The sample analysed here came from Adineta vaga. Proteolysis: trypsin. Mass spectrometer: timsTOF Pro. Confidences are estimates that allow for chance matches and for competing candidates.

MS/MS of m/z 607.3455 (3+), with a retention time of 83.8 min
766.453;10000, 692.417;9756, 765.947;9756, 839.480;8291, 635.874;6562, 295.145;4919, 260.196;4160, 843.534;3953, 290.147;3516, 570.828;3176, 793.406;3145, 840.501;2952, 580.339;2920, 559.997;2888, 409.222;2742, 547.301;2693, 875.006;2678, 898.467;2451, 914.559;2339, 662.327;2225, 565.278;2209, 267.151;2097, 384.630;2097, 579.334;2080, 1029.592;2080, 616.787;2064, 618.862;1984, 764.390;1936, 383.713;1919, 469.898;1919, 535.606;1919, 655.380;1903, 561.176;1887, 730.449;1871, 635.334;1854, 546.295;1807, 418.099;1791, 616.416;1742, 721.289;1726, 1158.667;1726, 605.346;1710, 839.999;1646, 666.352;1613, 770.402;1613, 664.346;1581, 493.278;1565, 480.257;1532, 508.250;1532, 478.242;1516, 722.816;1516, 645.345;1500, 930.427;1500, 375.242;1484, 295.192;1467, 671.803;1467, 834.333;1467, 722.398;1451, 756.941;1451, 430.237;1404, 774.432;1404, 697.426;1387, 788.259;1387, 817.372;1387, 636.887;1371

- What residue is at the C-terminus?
  K, that is, lysine.

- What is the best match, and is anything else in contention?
    AAFFLIQDALDKNLIK (prob. 0.99)

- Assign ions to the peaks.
  260.196 (y2) | 290.147 (b3) | 579.334 (y10^2+) | 635.874 (y11^2+) | 692.417 (y12^2+) | 730.449 (y6) | 756.941 (y13-H2O^2+) | 765.947 (y13^2+) | 766.453 (y13^2+ iso1) | 774.432 (b7-NH3) | 839.480 (y14^2+) | 843.534 (y7) | 875.006 (y15^2+) | 914.559 (y8) | 1029.592 (y9)

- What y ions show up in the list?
  y2, y6, y7, y8, y9, y10, y11, y12, y13, y14 and y15.

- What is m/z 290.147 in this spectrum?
  The peak at m/z 290.147 belongs to b3, i.e. the first 3 residues (AAF), charge 1+.

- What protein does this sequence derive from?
  Cysteine synthase 1 (EDS130_LOCUS19573, A0A814NJN2, Adineta ricciae), residues 68 to 83 (shared; other genes: 2).